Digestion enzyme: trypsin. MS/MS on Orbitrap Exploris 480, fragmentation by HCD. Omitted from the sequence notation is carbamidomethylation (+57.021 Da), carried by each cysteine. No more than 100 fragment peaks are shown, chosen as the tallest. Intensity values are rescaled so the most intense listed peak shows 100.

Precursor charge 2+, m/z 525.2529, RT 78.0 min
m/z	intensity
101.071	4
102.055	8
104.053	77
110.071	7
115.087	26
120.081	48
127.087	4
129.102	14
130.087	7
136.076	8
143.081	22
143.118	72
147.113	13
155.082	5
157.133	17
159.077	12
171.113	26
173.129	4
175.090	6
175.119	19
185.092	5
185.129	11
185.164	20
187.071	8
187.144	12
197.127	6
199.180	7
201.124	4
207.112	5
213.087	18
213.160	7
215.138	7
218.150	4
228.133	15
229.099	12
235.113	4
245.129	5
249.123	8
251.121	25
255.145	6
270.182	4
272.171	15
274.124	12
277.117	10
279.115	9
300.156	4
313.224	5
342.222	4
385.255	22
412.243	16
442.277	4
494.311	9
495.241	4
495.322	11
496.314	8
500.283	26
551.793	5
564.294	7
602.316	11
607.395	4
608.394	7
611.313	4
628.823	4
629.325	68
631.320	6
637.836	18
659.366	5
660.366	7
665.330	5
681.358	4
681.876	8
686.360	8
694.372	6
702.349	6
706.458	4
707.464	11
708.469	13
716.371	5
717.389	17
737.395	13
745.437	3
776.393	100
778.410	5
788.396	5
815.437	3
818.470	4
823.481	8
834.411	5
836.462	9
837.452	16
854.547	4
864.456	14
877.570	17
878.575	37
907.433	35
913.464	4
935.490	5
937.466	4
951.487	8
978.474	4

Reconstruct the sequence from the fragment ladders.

The precursor at m/z 525.2529 with charge 2+ has a neutral mass of 1048.491 Da.

From a start of water plus a proton (19.018), the y ions read from the C-terminal end:
y1 175.119: +156.101 = R
y2 272.171: +97.052 = P
y3 385.255: +113.084 = L/I
y4 500.283: +115.028 = D
y5 629.325: +129.042 = E
y6 776.393: +147.068 = F
y7 907.433: +131.040 = M
y8 978.474: +71.041 = A
From: last y ion; to: whole peptide (MH+); difference: 71.02 = A

b ladder, starting at 1.007 for a proton, read from the N-terminus:
b2 143.081: +142.074 = a mass that would fit A + A
b3 274.124: +131.043 = M

We match the spectrum to AAMFEDLPR, calculated mass 1048.501 Da. Note that the steps do not separate L from I.

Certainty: 0.90
Fragment assignments:
102.055  immonium E
104.053  immonium M
115.087  a2
120.081  immonium F
143.081  b2
175.119  y1
255.145  y2-NH3
272.171  y2
274.124  b3
385.255  y3
500.283  y4
611.313  y5-H2O
629.325  y5
776.393  y6
907.433  y7
978.474  y8
Looks chimeric with: AVGLVLPHLK/2 at m/z 523.84, with y1 147.113, b2 171.113, b3 228.133, y4 494.311, y5 607.395, y6 706.458